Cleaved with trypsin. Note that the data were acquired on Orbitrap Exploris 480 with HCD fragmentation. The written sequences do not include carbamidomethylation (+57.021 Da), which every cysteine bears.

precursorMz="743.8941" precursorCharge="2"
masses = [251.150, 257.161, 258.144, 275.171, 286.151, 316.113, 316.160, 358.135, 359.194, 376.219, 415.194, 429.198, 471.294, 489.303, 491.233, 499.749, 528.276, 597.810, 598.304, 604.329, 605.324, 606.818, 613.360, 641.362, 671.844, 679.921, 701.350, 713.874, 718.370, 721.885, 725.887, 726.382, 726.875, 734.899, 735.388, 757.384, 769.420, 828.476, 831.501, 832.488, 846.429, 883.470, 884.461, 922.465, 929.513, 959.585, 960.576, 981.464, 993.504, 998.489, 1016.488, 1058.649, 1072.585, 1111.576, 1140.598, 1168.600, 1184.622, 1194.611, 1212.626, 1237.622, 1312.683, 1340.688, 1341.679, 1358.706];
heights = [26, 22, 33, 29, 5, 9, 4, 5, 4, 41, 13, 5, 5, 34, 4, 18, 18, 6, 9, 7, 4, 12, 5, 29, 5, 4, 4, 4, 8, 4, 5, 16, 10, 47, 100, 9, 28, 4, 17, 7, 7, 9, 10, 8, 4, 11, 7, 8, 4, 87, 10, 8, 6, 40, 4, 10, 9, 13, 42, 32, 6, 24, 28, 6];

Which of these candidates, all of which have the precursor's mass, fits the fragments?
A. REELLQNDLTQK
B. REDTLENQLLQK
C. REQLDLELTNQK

It's A: REELLQNDLTQK. Counting the matched b and y ions gives 18 for A, 5 for B and 6 for C.

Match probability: 0.99
What each peak is: 275.171 is y2+ | 376.219 is y3+ | 489.303 is y4+ | 604.329 is y5+ | 718.370 is y6+ | 846.429 is y7+ | 286.151 is b2+ | 415.194 is b3+ | 528.276 is b4+ | 641.362 is b5+ | 769.420 is b6+ | 883.470 is b7+ | 998.489 is b8+ | 499.749 is b8++ | 1111.576 is b9+ | 1212.626 is b10+ | 606.818 is b10++ | 1340.688 is b11+ | 257.161 is y2-H2O+ | 258.144 is y2-NH3+ | 359.194 is y3-NH3+ | 471.294 is y4-H2O+ | 701.350 is y6-NH3+ | 1184.622 is y10-NH3+ | 1312.683 is y11-H2O+ | 981.464 is b8-NH3+ | 491.233 is b8-NH3++ | 1194.611 is b10-H2O+ | 597.810 is b10-H2O++ | 598.304 is b10-NH3++ | 734.899 is precursor-H2O++ | 735.388 is precursor-NH3++ | 358.135 is int(QND)
Probably co-isolated: EGEIVKGTVVQVTK (2+), giving 316.113 is b3+ | 429.198 is b4+ | 959.585 is y9+ | 1058.649 is y10+